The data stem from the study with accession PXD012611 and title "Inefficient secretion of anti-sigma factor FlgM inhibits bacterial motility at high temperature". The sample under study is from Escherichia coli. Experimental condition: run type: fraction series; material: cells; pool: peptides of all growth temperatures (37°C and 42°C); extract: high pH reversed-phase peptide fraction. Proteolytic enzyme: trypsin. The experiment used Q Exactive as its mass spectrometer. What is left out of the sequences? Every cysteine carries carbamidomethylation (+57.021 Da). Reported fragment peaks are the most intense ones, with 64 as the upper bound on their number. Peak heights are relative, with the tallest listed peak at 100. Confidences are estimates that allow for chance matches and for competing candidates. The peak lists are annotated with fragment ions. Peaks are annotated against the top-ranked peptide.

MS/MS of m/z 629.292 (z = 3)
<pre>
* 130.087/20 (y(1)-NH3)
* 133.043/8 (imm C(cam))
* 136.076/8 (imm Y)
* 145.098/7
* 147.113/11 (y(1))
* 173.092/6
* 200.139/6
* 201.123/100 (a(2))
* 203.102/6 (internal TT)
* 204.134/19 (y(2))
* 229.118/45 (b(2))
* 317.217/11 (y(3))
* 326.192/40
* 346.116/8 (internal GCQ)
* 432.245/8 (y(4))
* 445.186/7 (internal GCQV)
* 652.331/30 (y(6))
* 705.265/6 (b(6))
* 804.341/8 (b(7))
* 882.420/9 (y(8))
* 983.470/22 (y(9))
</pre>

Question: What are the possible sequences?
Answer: DLMGCQVVTTEGYDLGK (0.99)

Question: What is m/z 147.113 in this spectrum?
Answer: You are looking at y(1) at m/z 147.113, which corresponds to the last residue (K), charge 1+.

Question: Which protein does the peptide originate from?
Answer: Ribosome maturation factor RimM (rimM, P0A7X8), residues 110 to 126.

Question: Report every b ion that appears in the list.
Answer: b2, b6 and b7.

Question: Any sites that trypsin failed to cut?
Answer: Missed sites: 0.